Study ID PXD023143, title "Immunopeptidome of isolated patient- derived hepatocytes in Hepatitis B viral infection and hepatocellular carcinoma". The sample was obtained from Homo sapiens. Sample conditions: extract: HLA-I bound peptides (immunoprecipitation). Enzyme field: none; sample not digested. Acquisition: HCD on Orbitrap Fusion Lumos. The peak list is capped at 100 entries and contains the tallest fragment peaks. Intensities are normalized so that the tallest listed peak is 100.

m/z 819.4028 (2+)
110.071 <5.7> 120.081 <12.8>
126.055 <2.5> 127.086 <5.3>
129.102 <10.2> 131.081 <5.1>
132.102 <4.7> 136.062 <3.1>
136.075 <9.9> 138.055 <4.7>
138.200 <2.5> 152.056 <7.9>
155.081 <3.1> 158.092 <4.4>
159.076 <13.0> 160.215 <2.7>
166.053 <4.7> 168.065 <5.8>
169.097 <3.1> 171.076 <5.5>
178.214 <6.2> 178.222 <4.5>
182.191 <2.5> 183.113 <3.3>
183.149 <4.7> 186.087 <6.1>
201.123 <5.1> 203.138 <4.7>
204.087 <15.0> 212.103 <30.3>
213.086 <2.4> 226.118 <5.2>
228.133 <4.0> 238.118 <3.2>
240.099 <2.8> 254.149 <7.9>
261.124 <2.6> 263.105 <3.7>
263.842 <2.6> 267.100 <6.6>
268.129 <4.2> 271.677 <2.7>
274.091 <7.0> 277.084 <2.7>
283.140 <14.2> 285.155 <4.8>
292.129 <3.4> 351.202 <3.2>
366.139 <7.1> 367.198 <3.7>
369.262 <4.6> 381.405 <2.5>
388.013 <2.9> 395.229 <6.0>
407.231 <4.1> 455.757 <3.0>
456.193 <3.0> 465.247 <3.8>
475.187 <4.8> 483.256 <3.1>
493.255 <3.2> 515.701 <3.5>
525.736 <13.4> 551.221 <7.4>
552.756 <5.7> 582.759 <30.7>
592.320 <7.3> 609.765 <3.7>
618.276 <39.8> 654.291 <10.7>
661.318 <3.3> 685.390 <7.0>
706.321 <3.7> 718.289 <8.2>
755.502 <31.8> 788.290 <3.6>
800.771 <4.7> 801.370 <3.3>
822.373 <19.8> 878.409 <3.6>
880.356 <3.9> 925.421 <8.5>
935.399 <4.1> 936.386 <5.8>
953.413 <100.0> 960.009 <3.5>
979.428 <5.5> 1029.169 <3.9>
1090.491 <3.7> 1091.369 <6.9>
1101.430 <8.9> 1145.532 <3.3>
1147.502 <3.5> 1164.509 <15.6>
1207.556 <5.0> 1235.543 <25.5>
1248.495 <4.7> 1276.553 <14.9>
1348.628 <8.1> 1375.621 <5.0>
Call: NAVAHVDDMPNALSAL (confidence 99%)
Molecular formula: C69H112N20O24S
Error: +1.9 ppm
Matched intensity: 52%
Backbone bonds with an ion: 12 of 15
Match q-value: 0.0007
Protein match: Hemoglobin subunit alpha (HBA1, P69905)
Position in protein: 69-84
Taxon: Homo sapiens
Precursor neutral mass: 1636.791 Da
Order not shown by the fragments: N1-A2, A4-H5
Peak identities:
132.102	y1 +L
203.138	y2 +A
685.390	y7
186.087	b2 +NA
285.155	b3 +V
493.255	b5 +AH
592.320	b6 +V
822.373	b8 +DD
953.413	b9 +M
525.736	b10++ +P
1164.509	b11 +N
582.759	b11++
1235.543	b12 +A
618.276	b12++
1348.628	b13 +L
268.129	b3-NH3
935.399	b9-H2O
936.386	b9-NH3
609.765	b12-NH3++
158.092	a2
925.421	a9
1207.556	a12
131.081	internal-SA-CO
159.076	internal-SA
183.113	internal-LS-H2O
201.123	internal-LS
212.103	internal-PN
283.140	internal-PNA
483.256	internal-PNALS
110.071	H immonium